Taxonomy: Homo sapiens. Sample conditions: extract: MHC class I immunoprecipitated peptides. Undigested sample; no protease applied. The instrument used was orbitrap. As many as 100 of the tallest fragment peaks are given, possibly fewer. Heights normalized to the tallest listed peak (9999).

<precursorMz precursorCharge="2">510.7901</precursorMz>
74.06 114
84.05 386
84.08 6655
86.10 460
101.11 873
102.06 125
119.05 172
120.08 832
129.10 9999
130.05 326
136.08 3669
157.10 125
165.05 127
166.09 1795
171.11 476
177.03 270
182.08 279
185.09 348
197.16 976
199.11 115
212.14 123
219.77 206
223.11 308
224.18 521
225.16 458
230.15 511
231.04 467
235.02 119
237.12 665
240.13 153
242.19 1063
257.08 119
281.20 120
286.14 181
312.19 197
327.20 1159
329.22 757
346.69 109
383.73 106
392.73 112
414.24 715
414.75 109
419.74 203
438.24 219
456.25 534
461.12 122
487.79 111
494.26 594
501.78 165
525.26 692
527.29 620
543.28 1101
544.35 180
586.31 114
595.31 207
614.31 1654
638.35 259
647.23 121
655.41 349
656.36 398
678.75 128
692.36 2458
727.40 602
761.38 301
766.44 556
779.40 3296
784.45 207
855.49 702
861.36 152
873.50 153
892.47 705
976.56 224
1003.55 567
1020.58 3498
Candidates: {"KLSPTKEAF": "secure"}
Modifications: none | Formula: C47H77N11O14 | Intensity explained: 54% | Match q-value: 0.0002 | Protein: E3 SUMO-protein ligase CBX4 (CBX4, O00257) | Organism: Homo sapiens | Measured neutral mass: 1019.566 Da | Residues whose order the peaks leave open: none
Fragment assignments: 74.06 -> imm. T, 84.05 -> imm. E-H2O, 84.08 -> imm. K-NH3, 86.10 -> imm. L/I, 101.11 -> a1, 102.06 -> imm. E, 120.08 -> imm. F, 166.09 -> y1, 224.18 -> b2-H2O, 225.16 -> b2-NH3, 237.12 -> y2, 242.19 -> b2, 286.14 -> int. SPT, 312.19 -> b3-NH3, 327.20 -> int. PTK, 329.22 -> b3, 346.69 -> y6^2, 383.73 -> b7-H2O^2, 392.73 -> b7^2, 414.24 -> int. SPTK, 419.74 -> b8-NH3^2, 438.24 -> y8-NH3^2, 456.25 -> int. PTKE, 494.26 -> y4, 501.78 -> parent-H2O^2, 595.31 -> y5, 655.41 -> b6, 692.36 -> y6, 761.38 -> y7-H2O, 766.44 -> b7-H2O, 779.40 -> y7, 784.45 -> b7, 855.49 -> b8, 892.47 -> y8, 1020.58 -> parent